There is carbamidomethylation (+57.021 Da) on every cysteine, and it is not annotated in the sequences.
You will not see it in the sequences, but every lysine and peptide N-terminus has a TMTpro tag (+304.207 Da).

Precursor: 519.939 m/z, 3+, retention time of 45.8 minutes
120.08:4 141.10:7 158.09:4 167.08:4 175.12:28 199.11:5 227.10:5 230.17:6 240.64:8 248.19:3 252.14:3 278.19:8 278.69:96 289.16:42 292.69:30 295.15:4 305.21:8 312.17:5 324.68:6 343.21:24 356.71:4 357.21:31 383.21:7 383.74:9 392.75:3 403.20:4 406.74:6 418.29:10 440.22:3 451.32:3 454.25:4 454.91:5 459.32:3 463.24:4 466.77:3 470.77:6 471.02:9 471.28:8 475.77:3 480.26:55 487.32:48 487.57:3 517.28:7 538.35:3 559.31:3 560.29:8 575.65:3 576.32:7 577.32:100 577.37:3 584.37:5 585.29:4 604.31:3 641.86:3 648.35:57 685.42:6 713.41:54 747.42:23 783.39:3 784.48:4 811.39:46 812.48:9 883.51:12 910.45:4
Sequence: LS(ph)PEVAPPAHR - 99%
PTMs: phosphorylation on S2; Chemical formula: C60[13C]7H110N17[15N]2O21P; Calculated mass: 1556.8037 Da; Matched intensity: 63%; Cleavages seen: 9 of 10; Protein match: Smad nuclear-interacting protein 1 (SNIP1, Q8TAD8); Position in protein: 34-44; Protein's organism: Homo sapiens
Explained peaks:
120.08 4 none
141.10 7 none
158.09 4 y1-NH3
167.08 4 none
175.12 28 y1
199.11 5 PE-CO internal
227.10 5 PE internal
230.17 6 none
240.64 8 y4^2
248.19 3 none
252.14 3 none
278.19 8 none
278.69 96 none
289.16 42 y5^2
292.69 30 none
295.15 4 y2-NH3
305.21 8 whole tag
312.17 5 y2
324.68 6 y6^2
343.21 24 none
356.71 4 none
357.21 31 none
383.21 7 y3
383.74 9 none
392.75 3 none
403.20 4 PPAH internal
406.74 6 none
418.29 10 b1
440.22 3 none
451.32 3 none
454.25 4 none
454.91 5 none
459.32 3 none
463.24 4 y4-NH3
466.77 3 none
470.77 6 none
471.02 9 none
471.28 8 none
475.77 3 none
480.26 55 y4
487.32 48 b2-H3PO4
487.57 3 none
517.28 7 none
538.35 3 none
559.31 3 none
560.29 8 y5-NH3
575.65 3 none
576.32 7 none
577.32 100 y5
577.37 3 none
584.37 5 b3-H3PO4
585.29 4 b2
604.31 3 none
641.86 3 none
648.35 57 y6
685.42 6 none
713.41 54 b4-H3PO4
747.42 23 y7
783.39 3 a4
784.48 4 none
811.39 46 b4
812.48 9 b5-H3PO4
883.51 12 b6-H3PO4
910.45 4 b5

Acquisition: The study covers Homo sapiens and Bos taurus. The study develops a post-labelling treatment to reverse over-labelling of serine, threonine and tyrosine residues by NHS-ester isobaric (TMT) reagents, aiming to improve identification and quantitation. A BSA/casein digest was treated with methanol, ammonium hydroxide, hydroxylamine or methylamine, and TMTpro-labelled Expi293 human cell peptides were quenched with Tris, hydroxylamine or methylamine, then pooled and phospho-enriched to test compatibility with phosphopeptides. Tryptic digests labelled with TMTpro, quenched/treated with Tris, hydroxylamine or methylamine (or methanol, ammonium hydroxide for protein mix, 3 h); channels pooled and phosphopeptides enriched with magnetic Zr IMAC beads; LC-MS/MS on Orbitrap Ascend. Sample details: strain: Expi293; material: cell line tryptic peptides; treatment: pooled quench conditions; extract: phosphopeptide enriched (Zr IMAC); pooled channels: Tris, hydroxylamine, methylamine quench. Proteolytic enzyme: trypsin. Measured on Orbitrap Ascend (HCD).